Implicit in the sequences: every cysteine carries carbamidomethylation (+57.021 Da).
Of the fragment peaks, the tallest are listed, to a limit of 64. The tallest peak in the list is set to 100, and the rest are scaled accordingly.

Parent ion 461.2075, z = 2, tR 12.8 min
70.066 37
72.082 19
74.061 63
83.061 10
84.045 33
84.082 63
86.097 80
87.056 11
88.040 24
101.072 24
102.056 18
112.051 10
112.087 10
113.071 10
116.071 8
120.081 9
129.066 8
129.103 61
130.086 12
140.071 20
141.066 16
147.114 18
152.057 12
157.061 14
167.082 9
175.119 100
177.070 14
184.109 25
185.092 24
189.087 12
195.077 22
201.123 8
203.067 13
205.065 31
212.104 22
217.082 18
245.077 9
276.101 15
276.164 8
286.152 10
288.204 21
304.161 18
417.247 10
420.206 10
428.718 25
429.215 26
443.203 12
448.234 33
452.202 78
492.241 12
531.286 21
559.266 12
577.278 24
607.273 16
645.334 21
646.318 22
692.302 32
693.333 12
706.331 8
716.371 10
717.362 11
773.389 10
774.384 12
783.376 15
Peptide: QTDECIR
Confidence in the match: confident
Other possibilities: none
Mods: only the fixed ones
Elemental formula: C35H60N12O15S
Precursor error: -1.9 ppm
Matched intensity: 41%
Taxon: Homo sapiens
Observed mass: 920.400 Da
Order taken from the database: Q1-T2
Peak labels:
175.119: y1
86.097: Imm-L/I
452.202: precursor-H2O^2
74.061: Imm-T
448.234: y3
84.045: Imm-E-H2O
692.302: y5
101.072: a1
577.278: y4
88.040: Imm-D
212.104: b2-H2O
288.204: y2
102.056: Imm-E
559.266: y4-H2O
112.087: Imm-R-NH3

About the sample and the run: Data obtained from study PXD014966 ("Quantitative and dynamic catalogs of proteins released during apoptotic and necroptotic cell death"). The origin of the sample is Homo sapiens. The sample: treatment: vehicle (DMSO); time: 7 h; method: label-free. Enzyme: trypsin. Precursor fragmentation: HCD.